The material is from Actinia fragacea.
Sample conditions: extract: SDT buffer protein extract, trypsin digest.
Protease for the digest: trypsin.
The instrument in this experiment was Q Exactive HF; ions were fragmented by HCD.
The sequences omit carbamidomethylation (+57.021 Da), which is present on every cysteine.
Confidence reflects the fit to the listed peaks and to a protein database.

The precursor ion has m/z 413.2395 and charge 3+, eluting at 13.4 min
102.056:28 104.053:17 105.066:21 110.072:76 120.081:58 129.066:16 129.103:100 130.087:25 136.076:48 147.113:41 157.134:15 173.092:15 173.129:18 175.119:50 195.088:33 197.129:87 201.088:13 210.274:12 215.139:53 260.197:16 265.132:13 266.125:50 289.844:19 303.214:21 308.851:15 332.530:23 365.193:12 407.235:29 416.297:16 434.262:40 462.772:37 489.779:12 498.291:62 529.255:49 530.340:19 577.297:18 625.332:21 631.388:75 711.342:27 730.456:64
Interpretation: ELAGHVTNLKR
Certainty: 99%
Mods: none
Elemental formula: C53H92N18O16
Mass error: +2.3 ppm
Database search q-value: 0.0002
From protein: Ferritin (LOC116295310, A0A6P8I236)
Residues: 143-153
Measured neutral mass: 1236.697 Da
Stretches of unproven order: E1-L2
Fragment annotation:
ion	m/z
a1	102.056
Imm-H	110.072
internal AG	129.066
y1	175.119
internal GH	195.088
a2	215.139
internal AGH	266.125
y2	303.214
y8^3	308.851
y9^3	332.530
internal AGHV	365.193
precursor-H2O^3	407.235
y3	416.297
y7^2	434.262
y8^2	462.772
y9-NH3^2	489.779
y9^2	498.291
y4	530.340
y5	631.388
y6	730.456